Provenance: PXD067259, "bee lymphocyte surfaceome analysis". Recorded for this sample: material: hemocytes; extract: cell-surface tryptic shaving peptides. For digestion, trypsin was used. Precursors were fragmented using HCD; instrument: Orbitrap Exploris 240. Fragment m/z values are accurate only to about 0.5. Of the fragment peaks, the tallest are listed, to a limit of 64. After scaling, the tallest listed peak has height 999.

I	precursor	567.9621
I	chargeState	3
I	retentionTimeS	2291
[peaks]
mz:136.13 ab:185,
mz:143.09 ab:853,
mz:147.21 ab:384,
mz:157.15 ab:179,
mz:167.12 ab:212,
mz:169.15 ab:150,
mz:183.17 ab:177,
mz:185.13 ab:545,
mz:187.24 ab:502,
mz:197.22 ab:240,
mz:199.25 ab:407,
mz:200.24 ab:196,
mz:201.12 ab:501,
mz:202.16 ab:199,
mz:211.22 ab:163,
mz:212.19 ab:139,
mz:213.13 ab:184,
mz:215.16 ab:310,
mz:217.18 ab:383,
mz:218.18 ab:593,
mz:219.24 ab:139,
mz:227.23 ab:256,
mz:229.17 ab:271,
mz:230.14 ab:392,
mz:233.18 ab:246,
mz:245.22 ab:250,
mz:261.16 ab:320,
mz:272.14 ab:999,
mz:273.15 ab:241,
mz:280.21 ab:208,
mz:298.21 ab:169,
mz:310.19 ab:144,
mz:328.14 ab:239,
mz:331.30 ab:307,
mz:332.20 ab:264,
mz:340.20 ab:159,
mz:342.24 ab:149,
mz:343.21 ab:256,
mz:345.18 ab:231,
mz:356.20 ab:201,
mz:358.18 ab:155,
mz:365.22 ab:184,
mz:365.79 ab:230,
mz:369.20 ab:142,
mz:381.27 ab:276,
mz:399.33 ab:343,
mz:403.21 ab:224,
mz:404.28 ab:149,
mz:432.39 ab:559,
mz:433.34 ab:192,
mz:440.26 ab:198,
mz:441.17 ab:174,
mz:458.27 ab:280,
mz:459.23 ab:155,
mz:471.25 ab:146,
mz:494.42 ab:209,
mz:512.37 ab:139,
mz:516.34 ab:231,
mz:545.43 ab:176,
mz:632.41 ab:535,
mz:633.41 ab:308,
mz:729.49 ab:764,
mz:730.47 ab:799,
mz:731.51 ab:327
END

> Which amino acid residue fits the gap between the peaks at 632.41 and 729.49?
The spacing of 97.08 matches proline (P), whose residue mass is 97.05.

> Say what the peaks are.
b2 = 143.09 | y1 = 147.21 | y2 = 218.18 | b3 = 272.14 | y3 = 331.30 | b4 = 403.21 | y4 = 432.39 | y4 isotope = 433.34 | b5 = 516.34 | y5 = 545.43 | y6 = 632.41 | y7 = 729.49

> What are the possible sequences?
AAEMLLDNDPSITLAK
Confidence: very strong

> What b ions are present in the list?
b2, b3, b4 and b5.

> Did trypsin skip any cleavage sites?
No missed cleavages.

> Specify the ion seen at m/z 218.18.
Identity of m/z 218.18: y2 - the last 2 residues (AK), charge 1+.